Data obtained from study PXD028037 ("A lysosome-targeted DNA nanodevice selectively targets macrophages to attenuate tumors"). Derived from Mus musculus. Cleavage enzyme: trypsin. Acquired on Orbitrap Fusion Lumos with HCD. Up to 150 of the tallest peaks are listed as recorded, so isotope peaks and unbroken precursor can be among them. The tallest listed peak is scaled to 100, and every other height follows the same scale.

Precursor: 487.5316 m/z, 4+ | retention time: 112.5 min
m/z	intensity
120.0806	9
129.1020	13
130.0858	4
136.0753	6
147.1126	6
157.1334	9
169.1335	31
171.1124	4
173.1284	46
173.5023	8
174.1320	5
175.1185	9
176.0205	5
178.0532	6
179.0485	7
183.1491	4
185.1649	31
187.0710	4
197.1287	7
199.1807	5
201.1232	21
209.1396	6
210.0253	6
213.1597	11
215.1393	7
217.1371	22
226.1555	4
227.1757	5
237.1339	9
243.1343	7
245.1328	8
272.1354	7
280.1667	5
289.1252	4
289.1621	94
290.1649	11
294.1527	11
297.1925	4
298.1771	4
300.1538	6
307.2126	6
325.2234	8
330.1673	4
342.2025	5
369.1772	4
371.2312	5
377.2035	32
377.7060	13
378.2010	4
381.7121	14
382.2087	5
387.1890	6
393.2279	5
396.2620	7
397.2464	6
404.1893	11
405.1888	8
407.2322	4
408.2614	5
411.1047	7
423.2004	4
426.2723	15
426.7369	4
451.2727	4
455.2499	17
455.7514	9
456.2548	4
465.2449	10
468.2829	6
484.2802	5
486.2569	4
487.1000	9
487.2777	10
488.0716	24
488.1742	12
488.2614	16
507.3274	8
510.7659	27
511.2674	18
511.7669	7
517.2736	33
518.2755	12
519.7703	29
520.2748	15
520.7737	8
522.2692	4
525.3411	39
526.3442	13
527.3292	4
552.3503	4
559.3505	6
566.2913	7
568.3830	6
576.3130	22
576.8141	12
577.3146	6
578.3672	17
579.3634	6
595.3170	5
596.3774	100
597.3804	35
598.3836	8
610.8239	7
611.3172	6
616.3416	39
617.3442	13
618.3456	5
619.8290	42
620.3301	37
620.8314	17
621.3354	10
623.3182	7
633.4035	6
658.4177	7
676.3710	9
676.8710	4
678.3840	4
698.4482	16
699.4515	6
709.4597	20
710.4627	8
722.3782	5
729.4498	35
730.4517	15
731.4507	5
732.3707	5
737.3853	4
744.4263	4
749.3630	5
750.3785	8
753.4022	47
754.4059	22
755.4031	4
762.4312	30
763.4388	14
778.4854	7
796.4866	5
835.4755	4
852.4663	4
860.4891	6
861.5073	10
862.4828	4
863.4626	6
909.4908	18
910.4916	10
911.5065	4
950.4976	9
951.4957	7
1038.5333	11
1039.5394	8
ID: KPVTVAISLEGVHVIDNR (high)
Modified residues: none; Formula: C86H147N25O26; Error: +1.2 ppm; Explained intensity: 70%; Backbone bonds with an ion: 16 of 17; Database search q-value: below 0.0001; Species: Mus musculus
Peak labels: b6 = 596.3774 | y2 = 289.1621 | y6 = 753.4022 | int. VT-CO = 173.1284 | y11++ = 619.8290 | y5 = 616.3416 | b5 = 525.3411 | y11++ 13C = 620.3301 | b6 13C = 597.3804 | y4 = 517.2736 | y6++ = 377.2035 | int. PV-CO = 169.1335 | int. VI-CO = 185.1649 | y9++ = 519.7703 | y9-H2O++ = 510.7659 | y10++ = 576.3130 | y6 13C = 754.4059 | int. VT = 201.1232 | b7 = 709.4597 | y8 = 909.4908 | y9-H2O++ 13C = 511.2674 | y11++ 13C2 = 620.8314 | y8++ = 455.2499 | b6-H2O = 578.3672 | y9++ 13C = 520.2748 | b4 = 426.2723 | y5 13C = 617.3442 | y6++ 13C = 377.7060 | b5 13C = 526.3442 | y10++ 13C = 576.8141 | y4 13C = 518.2755 | y9 = 1038.5333 | int. VI = 213.1597 | y2 13C = 290.1649 | y3 = 404.1893 | int. HVID = 465.2449 | y8 13C = 910.4916 | y11++ 13C3 = 621.3354 | y1 = 175.1185 | y12++ = 676.3710 | y8++ 13C = 455.7514 | int. VH = 237.1339 | b6 13C2 = 598.3836 | b7 13C = 710.4627 | b5-H2O = 507.3274 | y9++ 13C2 = 520.7737 | b3 = 325.2234 | y9 13C = 1039.5394 | b8-H2O = 778.4854 | int. PV = 197.1287 | int. LE = 243.1343 | int. LE-CO = 215.1393 | y9-H2O++ 13C2 = 511.7669 | y11-H2O++ = 610.8239 | y2-NH3 = 272.1354 | a6 = 568.3830 | int. PVTV = 397.2464 | y10++ 13C2 = 577.3146 | int. LEG = 300.1538 | int. VH-CO = 209.1396 | b3-H2O = 307.2126 | int. PVTVA = 468.2829 | y11-NH3++ = 611.3172 | int. SLEG = 387.1890 | int. PVT-H2O = 280.1667 | b4-H2O = 408.2614 | int. VT-CO 13C = 174.1320 | int. VTVA = 371.2312 | int. GVHV = 393.2279 | b8 = 796.4866 | y5 13C2 = 618.3456 | int. EGVH = 423.2004 | int. PVT = 298.1771 | int. EG = 187.0710 | y6 13C2 = 755.4031 | b2 = 226.1555 | y8++ 13C2 = 456.2548 | y7 = 852.4663 | y12++ 13C = 676.8710 | int. VA = 171.1124 | int. SLE = 330.1673 | y7++ = 426.7369